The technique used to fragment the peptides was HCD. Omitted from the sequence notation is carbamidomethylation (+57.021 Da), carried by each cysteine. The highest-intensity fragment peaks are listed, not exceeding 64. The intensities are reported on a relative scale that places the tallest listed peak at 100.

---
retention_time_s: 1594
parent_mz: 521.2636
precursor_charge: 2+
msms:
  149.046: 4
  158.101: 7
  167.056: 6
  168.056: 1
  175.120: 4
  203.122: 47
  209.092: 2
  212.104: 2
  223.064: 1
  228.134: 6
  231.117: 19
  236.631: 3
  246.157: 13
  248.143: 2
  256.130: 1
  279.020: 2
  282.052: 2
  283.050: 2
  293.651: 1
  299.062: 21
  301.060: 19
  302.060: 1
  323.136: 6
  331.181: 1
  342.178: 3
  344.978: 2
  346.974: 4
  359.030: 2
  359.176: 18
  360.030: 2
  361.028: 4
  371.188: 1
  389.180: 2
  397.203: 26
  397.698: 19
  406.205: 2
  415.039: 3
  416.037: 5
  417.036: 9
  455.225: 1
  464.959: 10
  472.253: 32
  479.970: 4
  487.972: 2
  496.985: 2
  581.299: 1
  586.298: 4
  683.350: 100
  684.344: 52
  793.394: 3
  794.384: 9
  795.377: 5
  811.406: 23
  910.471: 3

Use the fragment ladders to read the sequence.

Precursor m/z = 521.2636, charge = 2+, neutral mass = 1040.513 Da.

y-ion ladder, read starting at the C-terminus, from H2O plus a proton (19.018):
y1 175.120: +156.102 = R
y2 246.157: +71.037 = A
y4 472.253: +226.096 = maybe E + P; order not shown
y5 586.298: +114.045 = N
y6 683.350: +97.052 = P
y7 811.406: +128.056 = Q
y8 910.471: +99.065 = V
Step from the final y ion to the whole peptide (MH+): 131.05 = M

b fragments, read from the N-terminus, starting with one proton (1.007):
b2 231.117: +230.110 = maybe E + T, or M + V; order not shown
b3 359.176: +128.059 = Q

That gives MVQPN<gap 226.096>AR; these steps do not settle the rest.

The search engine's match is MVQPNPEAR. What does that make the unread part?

226.096 Da is PE, whose residues add up to 226.095.
Whole peptide: calculated 1040.507 Da, measured 1040.513.

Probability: 0.99
Fragment assignments: 175.120 y1, 203.122 a2, 212.104 int. PN, 228.134 int. VQ, 231.117 b2, 236.631 y4^2, 246.157 y2, 293.651 y5^2, 331.181 a3, 342.178 y6^2, 359.176 b3, 397.203 y7-18^2, 397.698 y7-17^2, 406.205 y7^2, 455.225 y4-17, 472.253 y4, 586.298 y5, 683.350 y6, 793.394 y7-18, 794.384 y7-17, 811.406 y7, 910.471 y8